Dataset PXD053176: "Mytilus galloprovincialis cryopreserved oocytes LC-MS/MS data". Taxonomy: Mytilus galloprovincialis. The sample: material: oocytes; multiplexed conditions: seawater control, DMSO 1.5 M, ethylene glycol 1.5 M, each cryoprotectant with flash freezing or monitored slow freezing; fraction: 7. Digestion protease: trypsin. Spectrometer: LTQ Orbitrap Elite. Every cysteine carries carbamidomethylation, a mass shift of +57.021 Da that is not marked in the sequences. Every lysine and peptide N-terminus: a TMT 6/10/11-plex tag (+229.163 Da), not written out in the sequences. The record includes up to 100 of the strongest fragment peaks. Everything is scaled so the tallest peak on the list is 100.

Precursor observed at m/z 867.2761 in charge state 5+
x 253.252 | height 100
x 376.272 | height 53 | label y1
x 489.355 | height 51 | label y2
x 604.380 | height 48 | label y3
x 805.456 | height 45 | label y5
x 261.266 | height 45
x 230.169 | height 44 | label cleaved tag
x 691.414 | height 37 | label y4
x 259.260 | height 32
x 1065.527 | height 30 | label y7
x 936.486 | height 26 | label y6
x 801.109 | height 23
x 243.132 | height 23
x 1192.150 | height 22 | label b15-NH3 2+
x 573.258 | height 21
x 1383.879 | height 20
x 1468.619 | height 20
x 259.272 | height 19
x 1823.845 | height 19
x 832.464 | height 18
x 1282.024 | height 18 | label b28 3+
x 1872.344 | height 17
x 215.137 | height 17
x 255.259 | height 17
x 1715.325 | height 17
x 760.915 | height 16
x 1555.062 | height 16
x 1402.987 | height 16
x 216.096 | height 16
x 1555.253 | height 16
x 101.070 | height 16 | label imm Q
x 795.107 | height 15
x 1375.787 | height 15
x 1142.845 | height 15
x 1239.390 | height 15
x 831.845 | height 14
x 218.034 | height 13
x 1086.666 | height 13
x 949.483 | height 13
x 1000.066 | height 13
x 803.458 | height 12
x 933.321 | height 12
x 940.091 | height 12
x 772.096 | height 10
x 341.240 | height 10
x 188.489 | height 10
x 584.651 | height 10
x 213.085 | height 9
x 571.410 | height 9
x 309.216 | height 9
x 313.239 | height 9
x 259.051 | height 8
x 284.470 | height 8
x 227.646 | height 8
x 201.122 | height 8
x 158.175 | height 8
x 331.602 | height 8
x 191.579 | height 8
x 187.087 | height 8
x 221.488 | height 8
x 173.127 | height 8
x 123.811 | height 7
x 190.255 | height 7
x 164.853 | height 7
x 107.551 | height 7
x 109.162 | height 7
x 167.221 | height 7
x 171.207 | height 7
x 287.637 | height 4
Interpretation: IVKPQGEKPDEFEQSISQALLELEMNSDLK
How sure: possible, 60%
Could also be: none of these (possible, 40%)